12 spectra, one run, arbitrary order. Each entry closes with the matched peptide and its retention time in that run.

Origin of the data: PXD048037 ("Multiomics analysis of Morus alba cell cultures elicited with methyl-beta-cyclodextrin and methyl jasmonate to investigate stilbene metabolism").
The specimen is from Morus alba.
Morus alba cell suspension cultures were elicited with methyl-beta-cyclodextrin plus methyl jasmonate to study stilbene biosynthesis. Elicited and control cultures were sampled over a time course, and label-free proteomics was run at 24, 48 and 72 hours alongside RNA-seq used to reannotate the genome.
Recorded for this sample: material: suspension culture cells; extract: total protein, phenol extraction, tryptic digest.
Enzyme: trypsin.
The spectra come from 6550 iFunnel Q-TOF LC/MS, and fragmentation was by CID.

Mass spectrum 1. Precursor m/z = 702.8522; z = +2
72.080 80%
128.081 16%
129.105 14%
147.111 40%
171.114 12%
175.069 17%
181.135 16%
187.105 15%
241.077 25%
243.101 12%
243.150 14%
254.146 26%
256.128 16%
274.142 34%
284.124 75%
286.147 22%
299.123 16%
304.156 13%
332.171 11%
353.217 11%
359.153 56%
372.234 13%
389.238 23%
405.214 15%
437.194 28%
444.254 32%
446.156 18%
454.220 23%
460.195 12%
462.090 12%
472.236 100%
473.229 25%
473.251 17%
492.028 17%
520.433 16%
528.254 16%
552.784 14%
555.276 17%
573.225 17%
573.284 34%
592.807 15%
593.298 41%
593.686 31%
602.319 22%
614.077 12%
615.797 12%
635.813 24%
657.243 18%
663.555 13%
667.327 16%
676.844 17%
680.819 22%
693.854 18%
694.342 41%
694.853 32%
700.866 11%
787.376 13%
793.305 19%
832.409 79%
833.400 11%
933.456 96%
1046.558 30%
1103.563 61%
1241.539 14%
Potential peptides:
  DSVGLTSQNNELK (confidence 99%)
Labelled peaks:
147.111: y1
389.238: y3
832.409: y7
933.456: y8
1103.563: y10
359.153: b4
472.236: b5
573.284: b6
592.807: y11-18^2+
593.298: y11-17^2+
284.124: b3-18
555.276: b6-18
175.069: a2
187.105: SV internal
72.080: V immonium
Recorded at 31.4 min

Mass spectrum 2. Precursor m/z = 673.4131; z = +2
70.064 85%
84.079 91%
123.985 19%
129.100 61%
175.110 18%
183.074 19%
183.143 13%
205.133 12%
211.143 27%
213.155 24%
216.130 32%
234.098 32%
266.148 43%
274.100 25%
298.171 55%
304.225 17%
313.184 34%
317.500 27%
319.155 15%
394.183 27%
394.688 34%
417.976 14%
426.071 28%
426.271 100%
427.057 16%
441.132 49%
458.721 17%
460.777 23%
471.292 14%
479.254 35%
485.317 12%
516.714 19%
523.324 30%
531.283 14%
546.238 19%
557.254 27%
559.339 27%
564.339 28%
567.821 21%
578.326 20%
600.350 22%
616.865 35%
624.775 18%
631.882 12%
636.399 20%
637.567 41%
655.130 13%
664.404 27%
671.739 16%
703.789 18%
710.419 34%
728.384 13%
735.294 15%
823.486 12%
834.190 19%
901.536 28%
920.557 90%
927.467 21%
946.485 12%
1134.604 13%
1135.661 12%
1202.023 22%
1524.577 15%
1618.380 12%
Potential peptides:
  LPSKPLPPAQAVK (confidence 99%)
Labelled peaks:
710.419: y7
823.486: y8
920.557: y9
460.777: y9^2+
1135.661: y11
616.865: y12^2+
211.143: b2
298.171: b3
426.271: b4
523.324: b5
636.399: b6
901.536: b9
600.350: b12^2+
129.100: y1-18
559.339: y11-18^2+
664.404: precursor-18^2+
266.148: PPA internal
313.184: PSK internal
70.064: P immonium
84.079: K-17 immonium
Recorded at 32.6 min

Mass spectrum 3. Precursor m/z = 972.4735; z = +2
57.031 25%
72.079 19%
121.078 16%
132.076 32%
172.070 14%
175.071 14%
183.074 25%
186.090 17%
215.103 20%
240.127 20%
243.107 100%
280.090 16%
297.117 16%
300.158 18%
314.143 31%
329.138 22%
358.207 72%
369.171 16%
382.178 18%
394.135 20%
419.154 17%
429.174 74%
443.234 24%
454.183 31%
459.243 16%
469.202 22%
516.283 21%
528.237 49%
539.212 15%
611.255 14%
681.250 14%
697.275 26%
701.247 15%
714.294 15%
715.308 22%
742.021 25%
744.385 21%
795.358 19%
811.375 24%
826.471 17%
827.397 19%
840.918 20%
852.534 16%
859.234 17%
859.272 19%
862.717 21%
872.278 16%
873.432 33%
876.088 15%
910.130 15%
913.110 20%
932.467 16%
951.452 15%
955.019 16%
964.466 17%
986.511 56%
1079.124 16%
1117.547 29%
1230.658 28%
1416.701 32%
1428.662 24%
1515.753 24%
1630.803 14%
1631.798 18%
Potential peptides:
  NQADVDAIMLEIDGTPNK (confidence 99%)
Labelled peaks:
358.207: y3
516.283: y5
744.385: y7
873.432: y8
986.511: y9
1117.547: y10
1230.658: y11
1416.701: y13
1515.753: y14
1630.803: y15
243.107: b2
314.143: b3
429.174: b4
528.237: b5
714.294: b7
827.397: b8
1428.662: b13
297.117: b3-17
697.275: b7-17
215.103: DV internal
72.079: V immonium
1631.798: y15 M+1
Recorded at 71.1 min

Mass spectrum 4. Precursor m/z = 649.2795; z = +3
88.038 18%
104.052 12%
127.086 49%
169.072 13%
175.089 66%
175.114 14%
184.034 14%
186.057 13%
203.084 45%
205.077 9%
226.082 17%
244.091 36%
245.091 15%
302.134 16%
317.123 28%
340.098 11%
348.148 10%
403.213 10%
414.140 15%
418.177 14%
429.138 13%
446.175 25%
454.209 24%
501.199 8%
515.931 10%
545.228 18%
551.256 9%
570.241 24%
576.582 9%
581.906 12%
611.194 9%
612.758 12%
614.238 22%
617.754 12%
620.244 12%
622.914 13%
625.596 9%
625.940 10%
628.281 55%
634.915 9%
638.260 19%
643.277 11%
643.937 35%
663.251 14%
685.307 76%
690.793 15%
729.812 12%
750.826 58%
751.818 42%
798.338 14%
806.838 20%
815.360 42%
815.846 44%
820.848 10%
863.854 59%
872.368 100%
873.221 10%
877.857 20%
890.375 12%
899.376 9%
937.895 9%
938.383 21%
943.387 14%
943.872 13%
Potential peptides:
  AMNEMNGQYC[+57.0215]STRPMR (confidence 99%)
Labelled peaks:
403.213: y3
454.209: y7^2+
628.281: y10^2+
685.307: y11^2+
750.826: y12^2+
815.360: y13^2+
872.368: y14^2+
937.895: y15^2+
625.596: y15^3+
203.084: b2
317.123: b3
446.175: b4
820.848: b14^2+
806.838: y13-17^2+
863.854: y14-17^2+
429.138: b4-17
877.857: b15-17^2+
175.089: a2
418.177: a4
643.277: precursor-18^3+
226.082: NE-18 internal
244.091: NE internal
104.052: M immonium
Recorded at 28.4 min

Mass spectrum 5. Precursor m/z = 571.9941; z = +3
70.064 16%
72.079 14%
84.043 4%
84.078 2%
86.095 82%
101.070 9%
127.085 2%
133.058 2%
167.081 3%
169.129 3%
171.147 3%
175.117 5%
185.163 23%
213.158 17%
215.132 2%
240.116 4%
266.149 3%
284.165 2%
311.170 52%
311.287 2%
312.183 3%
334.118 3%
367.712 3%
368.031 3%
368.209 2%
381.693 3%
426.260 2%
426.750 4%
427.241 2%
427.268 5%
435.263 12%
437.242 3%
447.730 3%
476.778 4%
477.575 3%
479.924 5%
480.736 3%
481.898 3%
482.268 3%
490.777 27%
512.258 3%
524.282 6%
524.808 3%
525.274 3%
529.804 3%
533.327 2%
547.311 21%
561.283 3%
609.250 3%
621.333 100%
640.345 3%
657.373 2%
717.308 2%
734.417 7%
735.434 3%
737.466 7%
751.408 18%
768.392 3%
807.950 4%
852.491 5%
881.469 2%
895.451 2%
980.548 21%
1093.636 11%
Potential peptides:
  VLTRPVADQLPSVYR (confidence 99%)
Labelled peaks:
175.117: y1
524.282: y4
621.333: y5
311.170: y5^2+
734.417: y6
367.712: y6^2+
751.408: y13^2+
807.950: y14^2+
213.158: b2
737.466: b7
852.491: b8
426.750: b8^2+
980.548: b9
490.777: b9^2+
1093.636: b10
480.736: y8-17^2+
482.268: b9-17^2+
185.163: a2
70.064: P immonium
72.079: V immonium
84.043: Q-17 immonium
86.095: L/I immonium
101.070: Q immonium
Recorded at 51.2 min

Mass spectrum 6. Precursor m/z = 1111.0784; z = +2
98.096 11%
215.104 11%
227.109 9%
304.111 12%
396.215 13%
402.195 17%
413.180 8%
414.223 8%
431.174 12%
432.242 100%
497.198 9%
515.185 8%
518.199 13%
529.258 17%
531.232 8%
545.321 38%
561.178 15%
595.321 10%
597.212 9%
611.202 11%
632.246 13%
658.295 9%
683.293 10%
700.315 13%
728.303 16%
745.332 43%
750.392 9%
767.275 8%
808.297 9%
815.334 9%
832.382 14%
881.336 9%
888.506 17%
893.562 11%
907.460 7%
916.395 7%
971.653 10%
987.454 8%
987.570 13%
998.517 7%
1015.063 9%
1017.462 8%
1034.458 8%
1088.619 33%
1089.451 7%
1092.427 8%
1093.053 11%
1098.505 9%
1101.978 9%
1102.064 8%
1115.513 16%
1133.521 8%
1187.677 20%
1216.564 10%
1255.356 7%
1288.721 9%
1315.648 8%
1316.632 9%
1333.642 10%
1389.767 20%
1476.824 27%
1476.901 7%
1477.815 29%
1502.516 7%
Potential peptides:
  VDTDSNISTTVTVTEILPSTK (confidence 99%)
Labelled peaks:
432.242: y4
545.321: y5
888.506: y8
987.570: y9
1088.619: y10
1187.677: y11
1288.721: y12
1389.767: y13
1476.824: y14
215.104: b2
431.174: b4
518.199: b5
632.246: b6
745.332: b7
832.382: b8
1034.458: b10
1133.521: b11
1333.642: b13
728.303: b7-17
815.334: b8-17
916.395: b9-17
1115.513: b11-18
1216.564: b12-18
1315.648: b13-18
1316.632: b13-17
1102.064: precursor-18^2+
304.111: TDS internal
402.195: SNIS internal
1477.815: y14 M+1
Recorded at 69.6 min

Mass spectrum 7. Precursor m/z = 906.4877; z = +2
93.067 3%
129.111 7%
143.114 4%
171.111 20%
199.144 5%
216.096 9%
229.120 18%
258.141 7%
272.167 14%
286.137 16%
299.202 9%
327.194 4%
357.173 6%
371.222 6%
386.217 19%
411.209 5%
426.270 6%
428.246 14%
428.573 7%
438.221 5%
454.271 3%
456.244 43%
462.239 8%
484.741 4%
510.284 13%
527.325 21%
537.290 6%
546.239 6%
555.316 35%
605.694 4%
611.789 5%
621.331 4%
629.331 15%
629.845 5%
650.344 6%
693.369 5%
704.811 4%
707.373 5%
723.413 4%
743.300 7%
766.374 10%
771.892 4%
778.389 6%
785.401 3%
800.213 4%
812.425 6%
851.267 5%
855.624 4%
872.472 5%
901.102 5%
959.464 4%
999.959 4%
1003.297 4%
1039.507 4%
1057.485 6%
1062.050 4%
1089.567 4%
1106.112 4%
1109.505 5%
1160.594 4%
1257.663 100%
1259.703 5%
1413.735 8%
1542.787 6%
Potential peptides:
  AVVEGVPANSFLEINPR (confidence 99%)
Labelled peaks:
272.167: y2
386.217: y3
1089.567: y9
1160.594: y10
1257.663: y11
629.331: y11^2+
1413.735: y13
707.373: y13^2+
1542.787: y14
771.892: y14^2+
171.111: b2
456.244: b5
555.316: b6
723.413: b8
812.425: y15-18^2+
428.246: a5
199.144: VV internal
286.137: VEG internal
357.173: EIN internal
Recorded at 71.3 min

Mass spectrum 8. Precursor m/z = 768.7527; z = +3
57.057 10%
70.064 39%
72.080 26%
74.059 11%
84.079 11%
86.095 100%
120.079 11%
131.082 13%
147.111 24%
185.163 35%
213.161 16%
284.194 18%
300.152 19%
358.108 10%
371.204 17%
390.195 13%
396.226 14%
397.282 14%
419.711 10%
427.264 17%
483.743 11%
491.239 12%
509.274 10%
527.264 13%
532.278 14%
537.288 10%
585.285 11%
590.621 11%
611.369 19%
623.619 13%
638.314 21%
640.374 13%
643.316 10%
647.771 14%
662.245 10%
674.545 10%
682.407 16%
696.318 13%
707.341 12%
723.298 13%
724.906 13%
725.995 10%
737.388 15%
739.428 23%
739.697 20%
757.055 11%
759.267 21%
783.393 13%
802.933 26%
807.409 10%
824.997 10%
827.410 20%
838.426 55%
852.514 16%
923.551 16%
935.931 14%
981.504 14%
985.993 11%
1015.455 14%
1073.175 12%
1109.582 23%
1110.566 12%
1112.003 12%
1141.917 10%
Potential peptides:
  LVIADVAGLANGTGTLTVFTNEK (confidence 99%)
Labelled peaks:
147.111: y1
74.059: y1^2+
390.195: y3
491.239: y4
638.314: y5
737.388: y6
838.426: y7
419.711: y7^2+
1109.582: y10
783.393: y15^2+
213.161: b2
397.282: b4
611.369: b6
682.407: b7
739.428: b8
852.514: b9
923.551: b10
802.933: y16-18^2+
981.504: y20-17^2+
185.163: a2
284.194: VIA internal
300.152: IAD internal
72.080: V immonium
84.079: K-17 immonium
86.095: L/I immonium
120.079: F immonium
Recorded at 90.2 min

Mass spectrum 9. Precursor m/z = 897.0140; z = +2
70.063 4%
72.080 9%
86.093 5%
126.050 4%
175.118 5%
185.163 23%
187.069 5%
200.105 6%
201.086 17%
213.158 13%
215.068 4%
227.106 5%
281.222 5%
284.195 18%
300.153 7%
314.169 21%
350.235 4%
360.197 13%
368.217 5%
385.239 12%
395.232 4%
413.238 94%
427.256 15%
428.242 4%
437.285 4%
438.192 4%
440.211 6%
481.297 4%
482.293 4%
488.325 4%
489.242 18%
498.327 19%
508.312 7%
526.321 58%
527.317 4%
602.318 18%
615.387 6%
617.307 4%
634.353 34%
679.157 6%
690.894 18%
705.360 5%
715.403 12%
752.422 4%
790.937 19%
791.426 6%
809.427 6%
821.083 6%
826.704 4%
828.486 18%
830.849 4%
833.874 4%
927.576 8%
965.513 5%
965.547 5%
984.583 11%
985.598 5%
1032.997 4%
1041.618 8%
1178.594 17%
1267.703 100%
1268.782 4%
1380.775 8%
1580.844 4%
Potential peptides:
  LVAELPEGGVLLLENAR (confidence 99%)
Labelled peaks:
175.118: y1
360.197: y3
489.242: y4
602.318: y5
715.403: y6
828.486: y7
927.576: y8
984.583: y9
1041.618: y10
1267.703: y12
634.353: y12^2+
1380.775: y13
690.894: y13^2+
1580.844: y15
790.937: y15^2+
213.158: b2
284.195: b3
413.238: b4
526.321: b5
752.422: b7
809.427: b8
965.547: b10
395.232: b4-18
508.312: b5-18
791.426: b8-18
185.163: a2
498.327: a5
187.069: EG internal
201.086: AE internal
300.153: VAE internal
314.169: AEL internal
440.211: PEGGV internal
70.063: P immonium
72.080: V immonium
Recorded at 84.8 min

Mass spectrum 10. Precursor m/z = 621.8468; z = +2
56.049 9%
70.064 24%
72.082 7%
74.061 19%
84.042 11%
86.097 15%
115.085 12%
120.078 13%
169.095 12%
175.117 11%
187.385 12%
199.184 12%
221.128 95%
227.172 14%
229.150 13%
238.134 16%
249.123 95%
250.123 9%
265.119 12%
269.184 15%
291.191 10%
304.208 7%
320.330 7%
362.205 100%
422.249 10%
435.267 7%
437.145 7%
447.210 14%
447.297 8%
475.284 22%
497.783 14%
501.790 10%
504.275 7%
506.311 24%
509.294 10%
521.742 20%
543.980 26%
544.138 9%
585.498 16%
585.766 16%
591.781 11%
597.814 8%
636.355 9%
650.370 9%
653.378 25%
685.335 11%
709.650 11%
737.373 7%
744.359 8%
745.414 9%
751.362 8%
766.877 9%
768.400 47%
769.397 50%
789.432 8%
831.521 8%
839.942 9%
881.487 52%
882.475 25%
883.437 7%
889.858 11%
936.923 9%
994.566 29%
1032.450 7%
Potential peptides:
  TFLIDFAFLR (confidence 99%)
Labelled peaks:
175.117: y1
435.267: y3
506.311: y4
653.378: y5
768.400: y6
881.487: y7
994.566: y8
497.783: y8^2+
249.123: b2
362.205: b3
475.284: b4
737.373: b6
636.355: y5-17
751.362: y6-17
74.061: a1
221.128: a2
447.297: a4
227.172: LI internal
86.097: L/I immonium
120.078: F immonium
Recorded at 101.1 min

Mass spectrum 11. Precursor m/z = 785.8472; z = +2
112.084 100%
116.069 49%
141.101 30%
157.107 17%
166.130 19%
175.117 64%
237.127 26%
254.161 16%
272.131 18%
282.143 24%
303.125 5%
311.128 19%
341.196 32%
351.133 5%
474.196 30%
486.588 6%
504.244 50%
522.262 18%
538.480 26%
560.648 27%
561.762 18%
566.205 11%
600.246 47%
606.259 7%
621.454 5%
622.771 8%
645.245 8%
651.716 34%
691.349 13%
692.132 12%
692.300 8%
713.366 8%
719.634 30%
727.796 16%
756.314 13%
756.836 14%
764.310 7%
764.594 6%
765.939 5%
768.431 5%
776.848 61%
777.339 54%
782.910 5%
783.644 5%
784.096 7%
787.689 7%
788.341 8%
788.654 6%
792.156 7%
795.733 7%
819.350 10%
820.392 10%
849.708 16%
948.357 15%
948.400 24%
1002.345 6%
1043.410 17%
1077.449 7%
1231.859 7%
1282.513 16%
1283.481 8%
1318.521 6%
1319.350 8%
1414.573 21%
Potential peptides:
  RPSYGEEEGGGYGGR (confidence 99%)
Labelled peaks:
175.117: y1
1414.573: y14
254.161: b2
341.196: b3
504.244: b4
819.350: b7
948.400: b8
1282.513: b12
157.107: y1-18
272.131: y3-17
606.259: y7-17
776.848: precursor-18^2+
777.339: precursor-17^2+
Recorded at 15.2 min

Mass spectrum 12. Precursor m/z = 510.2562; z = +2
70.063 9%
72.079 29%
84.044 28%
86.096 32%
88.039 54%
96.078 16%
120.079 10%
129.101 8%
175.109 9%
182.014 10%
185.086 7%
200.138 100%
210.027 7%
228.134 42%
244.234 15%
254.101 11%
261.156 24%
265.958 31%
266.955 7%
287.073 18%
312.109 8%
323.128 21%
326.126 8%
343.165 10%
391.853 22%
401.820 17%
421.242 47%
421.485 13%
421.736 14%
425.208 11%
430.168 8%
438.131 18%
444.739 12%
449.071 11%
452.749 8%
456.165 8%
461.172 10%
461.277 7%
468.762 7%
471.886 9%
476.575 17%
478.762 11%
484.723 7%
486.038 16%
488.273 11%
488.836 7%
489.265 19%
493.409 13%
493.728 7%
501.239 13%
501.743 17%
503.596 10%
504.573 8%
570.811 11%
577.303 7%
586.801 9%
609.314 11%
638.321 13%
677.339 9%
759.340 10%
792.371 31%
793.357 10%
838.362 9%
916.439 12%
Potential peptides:
  NLDTSLDNK (confidence 90%)
Labelled peaks:
261.156: y2
489.265: y4
677.339: y6
792.371: y7
228.134: b2
343.165: b3
759.340: b7
129.101: y1-18
200.138: a2
501.239: precursor-18^2+
501.743: precursor-17^2+
86.096: L/I immonium
88.039: D immonium
Recorded at 21.9 min